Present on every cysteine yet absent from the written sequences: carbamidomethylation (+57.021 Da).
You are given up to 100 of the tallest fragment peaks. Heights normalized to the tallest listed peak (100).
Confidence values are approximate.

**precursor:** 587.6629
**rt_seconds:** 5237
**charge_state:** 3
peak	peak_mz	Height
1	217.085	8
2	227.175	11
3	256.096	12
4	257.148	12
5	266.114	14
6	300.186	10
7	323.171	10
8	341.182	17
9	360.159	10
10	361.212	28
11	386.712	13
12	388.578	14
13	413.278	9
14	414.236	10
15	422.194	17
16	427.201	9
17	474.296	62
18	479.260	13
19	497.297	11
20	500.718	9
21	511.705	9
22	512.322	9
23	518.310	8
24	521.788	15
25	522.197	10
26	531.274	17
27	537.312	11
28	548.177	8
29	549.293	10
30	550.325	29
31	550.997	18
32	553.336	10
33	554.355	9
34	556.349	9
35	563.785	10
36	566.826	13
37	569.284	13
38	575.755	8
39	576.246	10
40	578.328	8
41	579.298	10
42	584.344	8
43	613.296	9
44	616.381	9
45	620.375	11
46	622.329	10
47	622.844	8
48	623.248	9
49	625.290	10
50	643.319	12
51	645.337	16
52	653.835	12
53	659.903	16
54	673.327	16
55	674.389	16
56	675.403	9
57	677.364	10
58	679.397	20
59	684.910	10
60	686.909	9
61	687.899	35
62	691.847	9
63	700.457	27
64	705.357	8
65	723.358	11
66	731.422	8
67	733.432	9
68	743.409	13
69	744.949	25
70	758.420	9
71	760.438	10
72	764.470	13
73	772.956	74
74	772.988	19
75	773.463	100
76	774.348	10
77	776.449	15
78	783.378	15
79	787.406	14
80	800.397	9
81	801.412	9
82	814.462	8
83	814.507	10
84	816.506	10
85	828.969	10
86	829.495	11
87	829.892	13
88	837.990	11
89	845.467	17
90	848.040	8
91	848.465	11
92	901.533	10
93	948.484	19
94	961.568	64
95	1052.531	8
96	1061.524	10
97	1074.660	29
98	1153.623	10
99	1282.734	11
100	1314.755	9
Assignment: SEGLGDKLFNILIDVK
Estimated confidence: 99%
Could also be: -
Modified residues: none
Molecular formula: C80H133N19O25
Error: -2.9 ppm
Bonds covered: 9 of 15
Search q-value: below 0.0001
Assigned peaks: b2 = 217.085 | b3-H2O = 256.096 | y3 = 361.212 | int(LGDK) = 414.236 | y4 = 474.296 | b10^2+ = 531.274 | b11-NH3^2+ = 579.298 | y12-NH3^2+ = 679.397 | y12^2+ = 687.899 | y6 = 700.457 | b14^2+ = 758.420 | y14^2+ = 772.956 | y14^2+ M+1 = 773.463 | b8-NH3 = 783.378 | y7 = 814.507 | y15-NH3^2+ = 828.969 | y8 = 961.568 | b10 = 1061.524 | y9 = 1074.660

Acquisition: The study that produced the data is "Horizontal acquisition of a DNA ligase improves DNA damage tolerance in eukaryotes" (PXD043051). Source species: Adineta vaga. Digestion was done with trypsin. Instrument used: timsTOF Pro.